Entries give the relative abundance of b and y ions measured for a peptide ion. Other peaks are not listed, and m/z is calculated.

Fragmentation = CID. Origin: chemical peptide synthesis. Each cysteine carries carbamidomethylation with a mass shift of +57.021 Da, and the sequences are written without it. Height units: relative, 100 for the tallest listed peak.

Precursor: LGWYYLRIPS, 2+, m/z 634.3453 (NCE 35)
203.103 / 24 y2
316.187 / 8 y3
357.192 / 9 b3
472.288 / 22 y4
476.756 / 5 b7(2+)
520.255 / 11 b4
533.298 / 6 b8(2+)
549.293 / 20 y8(2+)
577.803 / 1 y9(2+)
581.824 / 23 b9(2+)
585.372 / 23 y5
683.319 / 12 b5
748.435 / 37 y6
796.403 / 13 b6
911.499 / 22 y7
952.504 / 20 b7
1065.588 / 100 b8
1097.578 / 1 y8
1154.599 / 2 y9

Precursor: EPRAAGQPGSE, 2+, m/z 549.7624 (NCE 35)
235.092 / 2 y2
389.167 / 100 y4
454.241 / 1 b4
476.236 / 7 b10(2+)
710.358 / 20 b7
864.432 / 2 b9

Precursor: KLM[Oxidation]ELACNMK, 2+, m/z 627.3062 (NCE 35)
242.186 / 15 b2
278.153 / 15 y2
392.196 / 23 y3
506.717 / 15 y8(2+)
518.264 / 54 b4
552.227 / 46 y4
554.253 / 15 b9(2+)
563.259 / 46 y9(2+)
623.264 / 15 y5
702.385 / 23 b6
736.348 / 85 y6
862.416 / 23 b7
865.391 / 69 y7
976.459 / 38 b8
1012.426 / 92 y8
1107.500 / 38 b9
1125.510 / 100 y9

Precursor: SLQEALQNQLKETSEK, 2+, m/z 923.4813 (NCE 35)
329.182 / 10 b3
363.187 / 20 y3
458.225 / 5 b4
464.235 / 27 y4
529.262 / 18 b5
593.278 / 35 y5
602.812 / 5 y10(2+)
642.346 / 20 b6
659.354 / 10 y11(2+)
691.867 / 5 b12(2+)
694.873 / 18 y12(2+)
721.373 / 48 y6
742.391 / 2 b13(2+)
759.394 / 18 y13(2+)
770.404 / 12 b7
785.907 / 5 b14(2+)
823.423 / 35 y14(2+)
834.457 / 38 y7
850.429 / 10 b15(2+)
879.965 / 8 y15(2+)
884.447 / 18 b8
962.515 / 20 y8
1012.506 / 20 b9
1076.558 / 100 y9
1125.590 / 25 b10
1204.617 / 83 y10
1253.685 / 5 b11
1317.701 / 75 y11
1382.727 / 35 b12
1388.738 / 43 y12
1483.775 / 20 b13
1517.781 / 22 y13
1570.807 / 15 b14
1699.850 / 18 b15

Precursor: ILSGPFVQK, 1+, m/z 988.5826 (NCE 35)
371.229 / 24 b4
374.240 / 6 y3
468.282 / 2 b5
521.308 / 2 y4
615.350 / 7 b6
618.361 / 30 y5
675.382 / 53 y6
714.419 / 36 b7
762.414 / 100 y7
842.477 / 22 b8
875.499 / 12 y8

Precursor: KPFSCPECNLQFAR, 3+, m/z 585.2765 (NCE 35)
175.119 / 3 y1
226.155 / 5 b2
246.156 / 9 y2
261.145 / 4 y4(2+)
317.687 / 4 y5(2+)
359.173 / 3 b6(2+)
373.223 / 5 b3
374.709 / 3 y6(2+)
393.224 / 54 y3
423.694 / 28 b7(2+)
454.724 / 12 y7(2+)
460.255 / 6 b4
503.710 / 18 b8(2+)
521.283 / 100 y4
560.731 / 20 b9(2+)
567.772 / 22 y9(2+)
617.273 / 53 b10(2+)
620.286 / 32 b5
634.367 / 25 y5
647.787 / 7 y10(2+)
681.302 / 28 b11(2+)
691.303 / 7 y11(2+)
748.410 / 37 y6
754.837 / 8 b12(2+)
764.837 / 10 y12(2+)
790.355 / 10 b13(2+)
813.364 / 3 y13(2+)
846.381 / 13 b7
908.441 / 20 y7
1006.412 / 3 b8
1120.455 / 3 b9
1233.539 / 5 b10

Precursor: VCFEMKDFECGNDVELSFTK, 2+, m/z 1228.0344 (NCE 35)
395.229 / 17 y3
407.175 / 6 b3
482.261 / 39 y4
536.217 / 20 b4
595.345 / 37 y5
667.258 / 18 b5
699.814 / 3 y12(2+)
724.388 / 40 y6
759.297 / 4 b12(2+)
795.353 / 17 b6
816.810 / 2 b13(2+)
823.456 / 74 y7
830.862 / 4 y14(2+)
866.344 / 3 b14(2+)
894.909 / 8 y15(2+)
910.380 / 58 b7
930.865 / 6 b15(2+)
938.483 / 24 y8
960.429 / 40 y16(2+)
987.408 / 3 b16(2+)
1024.951 / 13 y17(2+)
1030.924 / 8 b17(2+)
1052.526 / 12 y9
1057.448 / 42 b8
1098.485 / 50 y18(2+)
1104.458 / 2 b18(2+)
1109.547 / 62 y10
1154.982 / 9 b19(2+)
1178.500 / 22 y19(2+)
1186.491 / 58 b9
1269.578 / 87 y11
1346.521 / 20 b10
1398.621 / 49 y12
1403.543 / 6 b11
1517.586 / 13 b12
1545.689 / 81 y13
1632.613 / 49 b13
1660.716 / 100 y14
1731.681 / 27 b14
1788.811 / 23 y15
1860.724 / 20 b15
1919.851 / 15 y16
1973.808 / 10 b16

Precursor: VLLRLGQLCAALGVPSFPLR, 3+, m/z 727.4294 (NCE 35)
358.708 / 10 y6(2+)
385.256 / 5 y3
408.242 / 2 y7(2+)
482.345 / 2 b4
493.295 / 1 y9(2+)
527.315 / 2 b9(2+)
532.324 / 3 y4
562.834 / 3 b10(2+)
598.353 / 22 b11(2+)
619.356 / 9 y5
644.348 / 3 y12(2+)
652.450 / 2 b6
654.895 / 36 b12(2+)
683.405 / 34 b13(2+)
700.890 / 1 y13(2+)
716.409 / 100 y6
732.940 / 2 b14(2+)
780.509 / 3 b7
781.466 / 2 b15(2+)
815.477 / 9 y7
824.982 / 2 b16(2+)
872.499 / 34 y8
893.593 / 5 b8
898.516 / 8 b17(2+)
984.564 / 1 y18(2+)
985.583 / 4 y9
1003.585 / 1 b19(2+)
1053.624 / 2 b9
1124.661 / 1 b10
1195.698 / 3 b11
1464.872 / 3 b14

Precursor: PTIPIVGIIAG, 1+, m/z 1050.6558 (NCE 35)
409.245 / 2 b4
522.329 / 10 b5
529.334 / 3 y6
621.397 / 21 b6
678.419 / 12 b7
739.471 / 48 y8
791.503 / 66 b8
852.555 / 7 y9
904.587 / 84 b9
975.624 / 100 b10

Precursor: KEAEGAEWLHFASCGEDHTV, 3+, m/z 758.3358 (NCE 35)
356.193 / 7 y3
358.167 / 7 b7(2+)
451.206 / 7 b8(2+)
458.225 / 7 b4
471.220 / 13 y4
561.730 / 7 y10(2+)
576.278 / 47 b10(2+)
586.283 / 13 b6
600.262 / 13 y5
630.259 / 27 y11(2+)
649.812 / 53 b11(2+)
657.284 / 20 y6
685.330 / 67 b12(2+)
686.801 / 100 y12(2+)
715.326 / 73 b7
728.846 / 27 b13(2+)
779.841 / 13 y13(2+)
808.862 / 7 b14(2+)
817.315 / 13 y7
837.372 / 7 b15(2+)
901.405 / 33 b8
904.346 / 27 y8
908.391 / 20 y16(2+)
959.407 / 60 b17(2+)
972.913 / 27 y17(2+)
975.384 / 33 y9
1008.431 / 53 y18(2+)
1014.489 / 47 b9
1027.937 / 13 b18(2+)
1072.953 / 73 y19(2+)
1078.461 / 7 b19(2+)
1122.452 / 27 y10
1259.511 / 7 y11

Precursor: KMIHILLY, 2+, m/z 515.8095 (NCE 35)
182.081 / 10 y1
295.165 / 18 y2
312.189 / 2 b5(2+)
329.700 / 2 y5(2+)
368.731 / 21 b6(2+)
373.227 / 5 b3
386.242 / 3 y6(2+)
408.249 / 4 y3
425.273 / 100 b7(2+)
451.762 / 8 y7(2+)
510.286 / 3 b4
623.370 / 19 b5
658.392 / 8 y5
736.454 / 35 b6
771.476 / 7 y6
849.538 / 20 b7
902.517 / 6 y7

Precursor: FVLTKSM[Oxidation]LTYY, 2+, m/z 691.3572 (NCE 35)
247.144 / 36 b2
345.145 / 77 y2
360.228 / 18 b3
446.192 / 18 y3
461.276 / 17 b4
468.765 / 4 b8(2+)
519.289 / 30 b9(2+)
559.276 / 31 y4
568.289 / 64 y9(2+)
589.371 / 26 b5
600.820 / 94 b10(2+)
617.823 / 4 y10(2+)
676.403 / 8 b6
706.312 / 4 y5
793.344 / 16 y6
823.438 / 25 b7
921.439 / 29 y7
936.522 / 57 b8
1022.486 / 57 y8
1037.570 / 100 b9
1135.570 / 92 y9
1200.633 / 17 b10

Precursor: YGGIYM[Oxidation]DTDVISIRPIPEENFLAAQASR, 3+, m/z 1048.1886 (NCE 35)
391.198 / 2 b4
532.284 / 3 y5
554.261 / 2 b5
603.321 / 3 y6
666.831 / 8 y12(2+)
701.296 / 3 b6
716.405 / 4 y7
723.373 / 1 y13(2+)
771.899 / 2 y14(2+)
800.887 / 2 b14(2+)
816.323 / 4 b7
849.950 / 46 y15(2+)
863.473 / 3 y8
905.956 / 3 b16(2+)
906.492 / 16 y16(2+)
917.371 / 2 b8
950.008 / 81 y17(2+)
977.516 / 5 y9
1006.550 / 41 y18(2+)
1019.004 / 2 b18(2+)
1032.398 / 3 b9
1056.084 / 10 y19(2+)
1106.559 / 3 y10
1113.598 / 21 y20(2+)
1131.466 / 4 b10
1164.121 / 26 y21(2+)
1214.080 / 4 b21(2+)
1221.635 / 48 y22(2+)
1244.550 / 9 b11
1270.623 / 1 b22(2+)
1295.152 / 49 y23(2+)
1331.582 / 1 b12
1332.654 / 16 y12
1341.660 / 1 b24(2+)
1376.684 / 100 y24(2+)
1433.226 / 2 y25(2+)
1444.667 / 2 b13
1445.738 / 2 y13
1461.737 / 2 y26(2+)
1490.248 / 1 y27(2+)
1542.791 / 5 y14
1600.768 / 2 b14
1810.904 / 2 b16
1811.976 / 2 y16

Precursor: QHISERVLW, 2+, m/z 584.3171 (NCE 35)
205.097 / 73 y1
266.125 / 12 b2
318.181 / 44 y2
376.196 / 2 b6(2+)
379.209 / 22 b3
395.216 / 5 y6(2+)
417.250 / 66 y3
425.730 / 19 b7(2+)
451.758 / 3 y7(2+)
466.241 / 20 b4
482.272 / 100 b8(2+)
520.288 / 15 y8(2+)
573.351 / 29 y4
702.393 / 12 y5
751.385 / 8 b6
789.425 / 75 y6
850.453 / 17 b7
902.509 / 59 y7
963.537 / 37 b8
1039.568 / 2 y8